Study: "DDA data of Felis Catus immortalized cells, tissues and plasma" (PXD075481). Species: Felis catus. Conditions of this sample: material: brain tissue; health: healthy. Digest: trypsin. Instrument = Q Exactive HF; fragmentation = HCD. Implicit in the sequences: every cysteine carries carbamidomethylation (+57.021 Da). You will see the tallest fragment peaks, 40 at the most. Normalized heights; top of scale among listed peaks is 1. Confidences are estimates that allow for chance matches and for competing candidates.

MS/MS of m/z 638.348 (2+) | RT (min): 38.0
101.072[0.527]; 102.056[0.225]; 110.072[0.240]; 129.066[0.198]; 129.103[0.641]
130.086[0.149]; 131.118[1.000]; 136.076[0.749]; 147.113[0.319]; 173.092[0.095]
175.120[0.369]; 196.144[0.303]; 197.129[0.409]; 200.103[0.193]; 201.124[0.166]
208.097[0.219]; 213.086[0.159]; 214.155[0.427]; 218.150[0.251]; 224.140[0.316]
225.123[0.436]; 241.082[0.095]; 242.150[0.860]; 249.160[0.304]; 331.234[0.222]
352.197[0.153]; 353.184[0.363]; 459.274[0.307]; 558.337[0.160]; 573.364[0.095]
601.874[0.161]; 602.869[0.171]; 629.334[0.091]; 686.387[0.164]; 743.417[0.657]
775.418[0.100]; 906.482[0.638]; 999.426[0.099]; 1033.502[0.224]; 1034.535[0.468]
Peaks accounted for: 175.12 = y1 +R | 459.27 = y5 | 558.34 = y6 +V | 686.39 = y8 +GA | 743.42 = y9 +G | 906.48 = y10 +Y | 1034.54 = y11 +Q | 242.15 = b2 +QL | 224.14 = b2-H2O | 225.12 = b2-NH3 | 352.20 = b3-H2O | 353.18 = b3-NH3 | 101.07 = a1 | 214.16 = a2 | 629.33 = parent-H2O^2+ | 129.07 = internal-GA | 136.08 = Y immonium
Likeliest peptide: QLQYGGAVGAVGR (firm)
Modifications: none; Calculated monoisotopic mass: 1274.6731 Da; Matched intensity: 54%; Cleavages seen: 7 of 12; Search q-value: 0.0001; Order not fixed by the main ion series: Q1-L2, G6-A7, G9-G12
Looks chimeric with: LQEESDLELAK (2+), giving 147.11 = y1 | 218.15 = y2 | 331.23 = y3 | 573.36 = y5 | 775.42 = y7 | 1033.50 = y9